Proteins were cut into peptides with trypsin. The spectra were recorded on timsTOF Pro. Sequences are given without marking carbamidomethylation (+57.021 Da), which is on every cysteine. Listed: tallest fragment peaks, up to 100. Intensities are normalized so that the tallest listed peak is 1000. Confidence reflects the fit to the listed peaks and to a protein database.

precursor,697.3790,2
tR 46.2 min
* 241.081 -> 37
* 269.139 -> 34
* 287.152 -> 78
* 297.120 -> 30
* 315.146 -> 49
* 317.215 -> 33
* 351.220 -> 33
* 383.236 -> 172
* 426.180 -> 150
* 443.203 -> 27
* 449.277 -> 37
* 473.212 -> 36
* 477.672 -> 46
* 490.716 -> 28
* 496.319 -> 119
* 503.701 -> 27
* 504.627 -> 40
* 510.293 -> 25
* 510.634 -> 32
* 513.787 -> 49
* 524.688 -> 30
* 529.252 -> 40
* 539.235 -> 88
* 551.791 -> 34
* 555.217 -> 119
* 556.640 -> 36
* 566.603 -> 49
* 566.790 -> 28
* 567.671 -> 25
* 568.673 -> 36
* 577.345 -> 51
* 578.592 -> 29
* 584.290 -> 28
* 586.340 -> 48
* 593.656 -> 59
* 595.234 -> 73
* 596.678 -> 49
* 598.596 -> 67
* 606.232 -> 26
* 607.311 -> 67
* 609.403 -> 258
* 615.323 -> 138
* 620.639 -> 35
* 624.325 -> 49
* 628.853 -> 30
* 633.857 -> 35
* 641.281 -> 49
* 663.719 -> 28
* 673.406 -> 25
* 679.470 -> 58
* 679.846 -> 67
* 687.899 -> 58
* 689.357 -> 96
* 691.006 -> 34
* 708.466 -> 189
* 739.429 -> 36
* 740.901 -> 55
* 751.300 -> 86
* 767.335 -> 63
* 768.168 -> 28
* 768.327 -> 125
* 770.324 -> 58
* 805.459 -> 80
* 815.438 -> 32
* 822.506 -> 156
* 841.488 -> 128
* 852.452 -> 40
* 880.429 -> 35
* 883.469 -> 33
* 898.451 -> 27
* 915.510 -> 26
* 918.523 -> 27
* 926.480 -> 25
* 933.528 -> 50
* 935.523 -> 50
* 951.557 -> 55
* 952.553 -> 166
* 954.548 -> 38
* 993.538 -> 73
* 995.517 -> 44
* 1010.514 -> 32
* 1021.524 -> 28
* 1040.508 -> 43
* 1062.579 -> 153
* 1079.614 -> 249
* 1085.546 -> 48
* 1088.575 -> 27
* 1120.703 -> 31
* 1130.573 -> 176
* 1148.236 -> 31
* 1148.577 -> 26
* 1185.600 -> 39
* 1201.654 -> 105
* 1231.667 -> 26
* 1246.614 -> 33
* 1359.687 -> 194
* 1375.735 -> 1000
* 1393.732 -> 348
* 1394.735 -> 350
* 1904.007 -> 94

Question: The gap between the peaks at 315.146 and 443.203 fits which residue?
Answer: Observed 128.057, residue mass 128.059, matched to glutamine (Q).

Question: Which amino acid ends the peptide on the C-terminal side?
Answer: That is lysine (K).

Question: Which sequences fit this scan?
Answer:
* QWQENVLIHVK (0.99)

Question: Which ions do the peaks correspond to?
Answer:
287.152  a2
315.146  b2
383.236  y3
426.180  b3-NH3
443.203  b3
496.319  y4
555.217  b4-NH3
609.403  y5
615.323  b10-H2O++
624.325  b10++
708.466  y6
767.335  b6-H2O
768.327  b6-NH3
822.506  y7
880.429  b7-H2O
898.451  b7
933.528  y8-H2O
951.557  y8
1062.579  y9-NH3
1079.614  y9
1130.573  b9-H2O
1148.577  b9

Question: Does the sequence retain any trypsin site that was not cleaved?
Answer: It has none.

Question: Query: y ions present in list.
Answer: y3, y4, y5, y6, y7, y8 and y9.

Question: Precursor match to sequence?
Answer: From the calculated m/z, 697.3830, an error of -5.7 ppm follows.

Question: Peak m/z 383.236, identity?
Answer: m/z 383.236, ion y3, the last 3 residues (HVK), charge 1+.